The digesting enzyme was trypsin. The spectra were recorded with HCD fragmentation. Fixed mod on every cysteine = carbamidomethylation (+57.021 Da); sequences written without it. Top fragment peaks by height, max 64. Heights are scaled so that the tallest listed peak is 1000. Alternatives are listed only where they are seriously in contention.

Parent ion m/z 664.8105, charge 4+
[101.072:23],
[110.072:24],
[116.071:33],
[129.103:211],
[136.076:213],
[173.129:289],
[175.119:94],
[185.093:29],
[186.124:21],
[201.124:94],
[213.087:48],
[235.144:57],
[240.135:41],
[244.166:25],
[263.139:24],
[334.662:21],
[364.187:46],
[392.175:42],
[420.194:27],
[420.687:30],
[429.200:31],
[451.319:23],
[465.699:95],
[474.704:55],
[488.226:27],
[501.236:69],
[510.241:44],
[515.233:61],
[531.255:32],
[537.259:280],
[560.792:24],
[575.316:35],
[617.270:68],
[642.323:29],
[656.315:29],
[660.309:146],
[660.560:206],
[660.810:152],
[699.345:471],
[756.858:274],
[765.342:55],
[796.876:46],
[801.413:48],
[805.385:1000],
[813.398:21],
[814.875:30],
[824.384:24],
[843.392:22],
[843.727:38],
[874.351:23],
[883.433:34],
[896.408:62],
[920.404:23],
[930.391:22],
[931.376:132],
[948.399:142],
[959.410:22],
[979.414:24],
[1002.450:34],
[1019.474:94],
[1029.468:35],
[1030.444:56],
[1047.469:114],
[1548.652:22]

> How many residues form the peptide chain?
It contains 23 residues.

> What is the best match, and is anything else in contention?
#1 QGYREPCGVPN[+0.9840]GGYYRPEGTLER | 99%

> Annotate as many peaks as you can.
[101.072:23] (a1),
[110.072:24] (?),
[116.071:33] (?),
[129.103:211] (?),
[136.076:213] (imm Y),
[173.129:289] (?),
[175.119:94] (y1),
[185.093:29] (internal PN[+0.9840]-CO),
[186.124:21] (?),
[201.124:94] (?),
[213.087:48] (internal PN[+0.9840]),
[235.144:57] (?),
[240.135:41] (?),
[244.166:25] (?),
[263.139:24] (?),
[334.662:21] (?),
[364.187:46] (?),
[392.175:42] (?),
[420.194:27] (?),
[420.687:30] (?),
[429.200:31] (?),
[451.319:23] (?),
[465.699:95] (b8-H2O++),
[474.704:55] (b8++),
[488.226:27] (b4-NH3),
[501.236:69] (?),
[510.241:44] (?),
[515.233:61] (b9-H2O++),
[531.255:32] (?),
[537.259:280] (y14+++),
[560.792:24] (y9++),
[575.316:35] (y5),
[617.270:68] (b5-NH3),
[642.323:29] (y10++),
[656.315:29] (?),
[660.309:146] (prec-H2O++++),
[660.560:206] (prec-NH3++++),
[660.810:152] (prec-NH3++++ M+1),
[699.345:471] (y12++),
[756.858:274] (y13++),
[765.342:55] (?),
[796.876:46] (y14-NH3++),
[801.413:48] (y7),
[805.385:1000] (y14++),
[813.398:21] (?),
[814.875:30] (?),
[824.384:24] (y21+++),
[843.392:22] (y22+++),
[843.727:38] (y22+++ M+1),
[874.351:23] (b7-NH3),
[883.433:34] (y16++),
[896.408:62] (?),
[920.404:23] (a8),
[930.391:22] (b8-H2O),
[931.376:132] (b8-NH3),
[948.399:142] (b8),
[959.410:22] (?),
[979.414:24] (?),
[1002.450:34] (?),
[1019.474:94] (a9),
[1029.468:35] (?),
[1030.444:56] (b9-NH3),
[1047.469:114] (b9),
[1548.652:22] (?)

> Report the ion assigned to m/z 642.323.
The ion y10++ accounts for m/z 642.323: the last 10 residues (YYRPEGTLER), charge 2+.

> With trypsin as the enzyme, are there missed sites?
Cleavage was missed after R4, for a total of 1.